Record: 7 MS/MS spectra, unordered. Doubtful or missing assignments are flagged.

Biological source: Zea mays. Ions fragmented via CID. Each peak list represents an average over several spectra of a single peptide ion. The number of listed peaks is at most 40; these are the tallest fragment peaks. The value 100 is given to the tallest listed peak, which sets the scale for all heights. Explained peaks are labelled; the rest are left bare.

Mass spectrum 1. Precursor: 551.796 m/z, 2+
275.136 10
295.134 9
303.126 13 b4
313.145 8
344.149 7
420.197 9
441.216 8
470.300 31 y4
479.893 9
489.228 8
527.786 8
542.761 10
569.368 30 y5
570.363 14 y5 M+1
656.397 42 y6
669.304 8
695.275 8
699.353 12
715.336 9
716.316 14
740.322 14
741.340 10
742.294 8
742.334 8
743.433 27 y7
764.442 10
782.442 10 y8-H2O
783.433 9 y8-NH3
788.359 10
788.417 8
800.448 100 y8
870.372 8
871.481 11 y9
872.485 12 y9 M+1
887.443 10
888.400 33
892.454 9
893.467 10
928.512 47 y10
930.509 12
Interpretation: SSGAGSSVVVPR, firm, 99%
Modified residues: none
Calculated mass: 1101.5778 Da
Cleavages seen: 7 of 11

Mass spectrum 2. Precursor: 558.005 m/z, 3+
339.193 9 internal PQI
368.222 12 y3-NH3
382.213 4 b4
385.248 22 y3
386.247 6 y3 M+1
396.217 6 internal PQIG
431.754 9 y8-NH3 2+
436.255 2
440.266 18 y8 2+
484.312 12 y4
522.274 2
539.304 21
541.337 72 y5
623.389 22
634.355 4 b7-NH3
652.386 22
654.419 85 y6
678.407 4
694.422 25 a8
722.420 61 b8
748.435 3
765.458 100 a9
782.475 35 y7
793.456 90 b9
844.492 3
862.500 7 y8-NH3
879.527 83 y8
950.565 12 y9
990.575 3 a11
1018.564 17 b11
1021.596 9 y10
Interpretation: RAPGVGLAAPQIGVPLR, firm, 99%
Modified residues: none
Calculated mass: 1670.9944 Da
Cleavages seen: 9 of 16

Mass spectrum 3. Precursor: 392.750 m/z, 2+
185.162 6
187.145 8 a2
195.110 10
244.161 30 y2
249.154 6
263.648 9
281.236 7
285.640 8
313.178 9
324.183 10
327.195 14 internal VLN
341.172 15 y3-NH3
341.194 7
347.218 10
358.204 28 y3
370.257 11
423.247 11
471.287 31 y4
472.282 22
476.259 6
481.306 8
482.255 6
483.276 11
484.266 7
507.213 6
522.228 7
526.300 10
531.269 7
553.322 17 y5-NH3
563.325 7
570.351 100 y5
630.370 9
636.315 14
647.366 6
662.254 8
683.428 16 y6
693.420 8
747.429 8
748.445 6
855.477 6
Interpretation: TLVLNPK, firm, 99%
Modified residues: none
Calculated mass: 783.4854 Da
Cleavages seen: 5 of 6

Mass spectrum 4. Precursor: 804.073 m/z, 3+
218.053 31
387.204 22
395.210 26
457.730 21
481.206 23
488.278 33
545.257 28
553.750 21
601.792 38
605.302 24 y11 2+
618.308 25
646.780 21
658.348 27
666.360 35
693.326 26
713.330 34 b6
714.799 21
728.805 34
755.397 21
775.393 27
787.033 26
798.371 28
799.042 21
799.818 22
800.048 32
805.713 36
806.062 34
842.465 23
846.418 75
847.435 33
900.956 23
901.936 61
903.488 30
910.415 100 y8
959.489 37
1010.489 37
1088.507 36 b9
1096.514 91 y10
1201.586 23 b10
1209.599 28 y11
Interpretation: QHNYGLDLFLLSVDEGITGYR, good, 90%
Modified residues: none
Calculated mass: 2409.1965 Da
Cleavages seen: 5 of 20

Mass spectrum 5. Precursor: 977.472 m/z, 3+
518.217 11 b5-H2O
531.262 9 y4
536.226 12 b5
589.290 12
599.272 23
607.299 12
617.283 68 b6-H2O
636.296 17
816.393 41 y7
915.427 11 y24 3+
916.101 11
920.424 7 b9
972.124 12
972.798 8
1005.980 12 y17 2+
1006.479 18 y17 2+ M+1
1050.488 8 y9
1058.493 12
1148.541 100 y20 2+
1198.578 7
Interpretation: SVFDSVPSTPTQKPFFDSFPSTPMQR, tentative, 60%

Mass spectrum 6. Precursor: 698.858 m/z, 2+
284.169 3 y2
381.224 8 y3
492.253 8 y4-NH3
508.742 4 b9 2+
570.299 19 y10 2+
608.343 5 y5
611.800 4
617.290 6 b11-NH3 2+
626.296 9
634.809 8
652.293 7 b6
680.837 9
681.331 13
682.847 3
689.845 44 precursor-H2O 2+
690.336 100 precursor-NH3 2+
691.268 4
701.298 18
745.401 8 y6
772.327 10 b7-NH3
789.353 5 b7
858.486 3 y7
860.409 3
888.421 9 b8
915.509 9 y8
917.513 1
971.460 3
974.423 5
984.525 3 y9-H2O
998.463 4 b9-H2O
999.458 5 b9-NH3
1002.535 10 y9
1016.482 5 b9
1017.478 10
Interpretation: QEHSGLHVQPHK, firm, 99%
Modified residues: none
Calculated mass: 1395.7007 Da
Cleavages seen: 9 of 11

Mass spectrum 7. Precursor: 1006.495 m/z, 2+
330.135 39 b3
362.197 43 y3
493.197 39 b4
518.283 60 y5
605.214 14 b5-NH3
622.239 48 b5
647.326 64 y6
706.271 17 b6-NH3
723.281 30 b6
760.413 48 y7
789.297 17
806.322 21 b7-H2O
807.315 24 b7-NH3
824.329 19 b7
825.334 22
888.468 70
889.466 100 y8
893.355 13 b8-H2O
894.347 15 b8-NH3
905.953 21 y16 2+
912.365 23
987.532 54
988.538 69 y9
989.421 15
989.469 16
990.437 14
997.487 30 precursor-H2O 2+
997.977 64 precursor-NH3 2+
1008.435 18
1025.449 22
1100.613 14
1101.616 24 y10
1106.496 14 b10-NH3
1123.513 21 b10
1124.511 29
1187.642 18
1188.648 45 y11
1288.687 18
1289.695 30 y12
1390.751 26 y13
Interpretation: SNQYETTSLVQ(deam)IEGVNTK, firm, 99%
Modified residues: deamidation on Q11
Calculated mass: 2010.9746 Da
Cleavages seen: 13 of 17